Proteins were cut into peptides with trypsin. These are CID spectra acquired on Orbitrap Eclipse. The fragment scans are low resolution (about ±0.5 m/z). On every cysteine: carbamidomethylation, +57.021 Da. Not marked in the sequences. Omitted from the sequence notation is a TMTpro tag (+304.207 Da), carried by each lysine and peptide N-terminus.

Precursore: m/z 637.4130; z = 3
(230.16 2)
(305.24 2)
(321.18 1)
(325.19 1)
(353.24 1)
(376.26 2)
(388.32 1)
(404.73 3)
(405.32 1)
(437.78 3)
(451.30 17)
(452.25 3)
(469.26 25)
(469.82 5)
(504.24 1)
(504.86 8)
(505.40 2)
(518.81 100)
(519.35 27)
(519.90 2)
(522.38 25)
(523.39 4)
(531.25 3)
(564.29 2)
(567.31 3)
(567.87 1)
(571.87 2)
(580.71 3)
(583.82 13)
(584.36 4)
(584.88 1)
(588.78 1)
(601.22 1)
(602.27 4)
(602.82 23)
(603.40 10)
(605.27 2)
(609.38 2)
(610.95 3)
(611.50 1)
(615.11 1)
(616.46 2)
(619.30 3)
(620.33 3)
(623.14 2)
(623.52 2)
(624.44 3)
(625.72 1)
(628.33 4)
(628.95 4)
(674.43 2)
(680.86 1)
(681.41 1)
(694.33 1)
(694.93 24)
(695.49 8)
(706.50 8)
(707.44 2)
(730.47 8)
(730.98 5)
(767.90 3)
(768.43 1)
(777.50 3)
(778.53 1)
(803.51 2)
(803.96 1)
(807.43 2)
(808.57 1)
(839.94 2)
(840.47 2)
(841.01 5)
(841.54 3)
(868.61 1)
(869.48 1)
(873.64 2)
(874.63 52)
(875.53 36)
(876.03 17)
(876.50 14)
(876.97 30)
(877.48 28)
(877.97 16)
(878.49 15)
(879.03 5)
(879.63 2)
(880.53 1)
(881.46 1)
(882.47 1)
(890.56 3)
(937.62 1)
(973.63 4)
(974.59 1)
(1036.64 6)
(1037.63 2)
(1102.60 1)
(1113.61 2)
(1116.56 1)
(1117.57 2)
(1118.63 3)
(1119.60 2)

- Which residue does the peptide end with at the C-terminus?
  That is lysine (K).

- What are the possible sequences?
  1. AKEVPAAIAK [0.99]

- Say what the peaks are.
  b4²⁺ (518.81) | y6 (874.63) | y6 iso1 (875.53) | b3²⁺ (469.26) | y2 (522.38) | b8²⁺ (694.93) | b6²⁺ (602.82) | y1 (451.30) | b9²⁺ (730.47) | y4 (706.50) | b4 (1036.64) | y2 iso1 (523.39) | y7 (973.63) | y6²⁺ (437.78) | b5²⁺ (567.31) | y5 (777.50) | y1 iso1 (452.25) | y2-NH3 (505.40) | b1 (376.26) | y4 iso1 (707.44) | b4 iso1 (1037.63) | y7 iso1 (974.59) | y5 iso1 (778.53)

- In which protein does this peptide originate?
  Small ribosomal subunit protein uS5 (rpsE, A0ABY3WLP6), residues 76 to 85.

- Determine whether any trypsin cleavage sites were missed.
  Number missed: 1, directly after K2.